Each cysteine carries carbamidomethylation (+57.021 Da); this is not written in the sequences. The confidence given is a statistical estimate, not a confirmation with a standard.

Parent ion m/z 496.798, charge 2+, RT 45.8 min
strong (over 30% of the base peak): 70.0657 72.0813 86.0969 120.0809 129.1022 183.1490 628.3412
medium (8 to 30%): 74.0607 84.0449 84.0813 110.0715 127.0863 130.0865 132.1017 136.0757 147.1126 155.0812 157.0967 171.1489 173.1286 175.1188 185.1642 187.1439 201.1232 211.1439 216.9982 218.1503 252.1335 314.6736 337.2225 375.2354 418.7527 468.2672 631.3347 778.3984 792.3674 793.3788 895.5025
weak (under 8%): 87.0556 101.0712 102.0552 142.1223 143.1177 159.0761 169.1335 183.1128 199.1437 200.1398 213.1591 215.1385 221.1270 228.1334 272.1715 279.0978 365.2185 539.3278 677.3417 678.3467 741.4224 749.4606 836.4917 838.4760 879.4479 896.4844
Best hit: GVSPLHLAAK, probability 0.98
Mods: none; Formula: C45H77N13O12; Theoretical neutral mass: 991.5815 Da; Share of listed intensity explained: 48%; Bonds covered: 5 of 9; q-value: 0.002; Precursor neutral mass: 991.581 Da
Peak identities:
147.1126: y1+
218.1503: y2+
539.3278: y5+
749.4606: y7+
375.2354: y7++
836.4917: y8+
418.7527: y8++
157.0967: b2+
130.0865: y1-NH3+
200.1398: y2-H2O+
201.1232: y2-NH3+
129.1022: a2+
183.1490: int PL-CO
211.1439: int PL
70.0657: P immonium
72.0813: V immonium
84.0813: K-NH3 immonium
86.0969: L/I immonium
110.0715: H immonium

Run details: Proteins were digested with trypsin. Instrument = Q Exactive HF-X; fragmentation = HCD.